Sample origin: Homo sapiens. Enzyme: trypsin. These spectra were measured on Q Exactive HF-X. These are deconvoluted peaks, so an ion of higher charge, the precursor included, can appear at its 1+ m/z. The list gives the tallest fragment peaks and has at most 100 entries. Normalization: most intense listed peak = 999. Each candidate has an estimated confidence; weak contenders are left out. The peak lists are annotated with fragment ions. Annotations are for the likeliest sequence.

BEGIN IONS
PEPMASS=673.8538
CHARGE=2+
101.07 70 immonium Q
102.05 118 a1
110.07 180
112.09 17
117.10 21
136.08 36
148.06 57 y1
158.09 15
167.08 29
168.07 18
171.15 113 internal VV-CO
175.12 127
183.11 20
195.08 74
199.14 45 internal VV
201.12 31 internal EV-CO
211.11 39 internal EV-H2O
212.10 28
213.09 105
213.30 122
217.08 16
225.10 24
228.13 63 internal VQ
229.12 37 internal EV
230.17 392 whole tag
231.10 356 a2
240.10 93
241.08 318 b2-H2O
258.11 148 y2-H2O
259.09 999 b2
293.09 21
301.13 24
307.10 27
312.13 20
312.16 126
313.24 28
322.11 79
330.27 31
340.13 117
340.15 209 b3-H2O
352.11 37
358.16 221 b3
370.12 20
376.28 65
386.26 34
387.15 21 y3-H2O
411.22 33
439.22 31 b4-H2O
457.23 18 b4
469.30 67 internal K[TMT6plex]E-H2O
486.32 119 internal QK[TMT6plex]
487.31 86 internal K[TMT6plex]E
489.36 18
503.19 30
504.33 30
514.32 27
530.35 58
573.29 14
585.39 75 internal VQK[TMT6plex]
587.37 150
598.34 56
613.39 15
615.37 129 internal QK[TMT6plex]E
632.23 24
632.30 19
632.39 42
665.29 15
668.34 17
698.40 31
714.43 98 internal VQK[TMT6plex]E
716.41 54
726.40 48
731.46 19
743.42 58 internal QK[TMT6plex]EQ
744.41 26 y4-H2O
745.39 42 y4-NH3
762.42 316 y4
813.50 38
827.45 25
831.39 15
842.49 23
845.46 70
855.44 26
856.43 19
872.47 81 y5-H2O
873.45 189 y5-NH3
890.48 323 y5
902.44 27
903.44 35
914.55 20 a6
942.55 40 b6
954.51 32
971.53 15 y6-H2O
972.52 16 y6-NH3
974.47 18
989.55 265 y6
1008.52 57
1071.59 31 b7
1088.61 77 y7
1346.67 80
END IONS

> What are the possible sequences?
EEVVQK[TMT6plex]EQE - 99%

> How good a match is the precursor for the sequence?
Calculated m/z 673.8537 implies an error of +0.2 ppm.

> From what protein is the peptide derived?
Eukaryotic translation initiation factor 4H (EIF4H, Q15056), residues 240 to 248.

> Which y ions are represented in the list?
y1, y4, y5, y6 and y7.